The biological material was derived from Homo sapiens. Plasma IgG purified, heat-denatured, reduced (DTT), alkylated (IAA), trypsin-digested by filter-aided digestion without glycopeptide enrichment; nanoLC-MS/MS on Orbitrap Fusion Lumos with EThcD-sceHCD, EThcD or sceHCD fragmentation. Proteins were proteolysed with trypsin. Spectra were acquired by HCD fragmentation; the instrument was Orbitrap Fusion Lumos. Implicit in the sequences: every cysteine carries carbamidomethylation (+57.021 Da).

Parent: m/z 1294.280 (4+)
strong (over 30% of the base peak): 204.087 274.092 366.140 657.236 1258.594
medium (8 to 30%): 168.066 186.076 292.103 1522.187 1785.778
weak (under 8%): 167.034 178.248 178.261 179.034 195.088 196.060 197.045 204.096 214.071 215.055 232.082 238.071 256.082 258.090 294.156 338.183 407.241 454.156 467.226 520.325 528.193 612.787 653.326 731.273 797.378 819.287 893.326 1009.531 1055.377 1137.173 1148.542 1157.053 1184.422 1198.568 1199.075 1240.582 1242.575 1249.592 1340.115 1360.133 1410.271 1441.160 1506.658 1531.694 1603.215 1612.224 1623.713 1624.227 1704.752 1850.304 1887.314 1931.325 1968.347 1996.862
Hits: {"HGVIISSTVDTYEN(HexNAc5Hex6NeuAc3)GSSVEYR": "strong"}
Formula: C208H329N35O116 | Share of listed intensity explained: 81% | Bond coverage: 9 of 20 | Source protein: Coagulation factor XIII B chain (F13B, P05160) | Protein's organism: Homo sapiens | Residues the ladder does not order: H1-G2, S6-D10, T11-N14, G15-S16, S17-V18, Y20-R21
Identified fragments:
366.140,HexHexNAc
204.087,HexNAc
274.092,NeuAc-H2O
657.236,HexHexNAcNeuAc
1258.594,Y1^2
292.103,NeuAc
168.066,HexNAc-2H2O
186.076,HexNAc-H2O
1522.187,Y4^2
1360.133,Y2^2
1441.160,Y3^2
528.193,Hex2HexNAc
1157.053,Y0^2
407.241,b4
520.325,b5
294.156,b3
1009.531,b10
1603.215,Y5^2
195.088,b2
338.183,y2
653.326,y5
797.378,y7
467.226,y3